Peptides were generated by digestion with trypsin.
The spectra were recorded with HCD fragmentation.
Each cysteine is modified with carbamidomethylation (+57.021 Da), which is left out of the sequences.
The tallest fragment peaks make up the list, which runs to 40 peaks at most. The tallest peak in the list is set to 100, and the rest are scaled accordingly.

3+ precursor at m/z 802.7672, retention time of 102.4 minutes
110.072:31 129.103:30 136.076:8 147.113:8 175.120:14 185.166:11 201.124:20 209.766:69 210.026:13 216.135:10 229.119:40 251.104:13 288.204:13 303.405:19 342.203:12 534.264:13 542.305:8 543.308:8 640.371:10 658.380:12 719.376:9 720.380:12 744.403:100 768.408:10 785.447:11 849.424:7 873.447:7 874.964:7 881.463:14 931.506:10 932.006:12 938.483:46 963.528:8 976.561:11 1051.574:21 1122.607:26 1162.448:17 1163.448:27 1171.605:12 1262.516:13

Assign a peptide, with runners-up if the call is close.
LDTSKLNVN[Deamidated]GGAIALGHPLGASGSR
Confidence: 90%

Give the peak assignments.
110.072 immonium H, 175.120 y1, 201.124 a2, 216.135 SK internal, 229.119 b2, 534.264 y6, 640.371 b6-18, 658.380 b6, 744.403 y8, 768.408 y17^2, 874.964 y19^2, 881.463 y9, 931.506 y20^2, 932.006 y20^2 13C, 938.483 y10, 1051.574 y11, 1122.607 y12, 1171.605 b12

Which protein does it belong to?
HL08109p (Acaa, Q9VL70), residues 338 to 362.

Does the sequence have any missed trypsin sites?
Cleavage was missed after K5, for a total of 1.

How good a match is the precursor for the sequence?
The theoretical value, m/z 802.7627, yields a relative error of +5.6 ppm.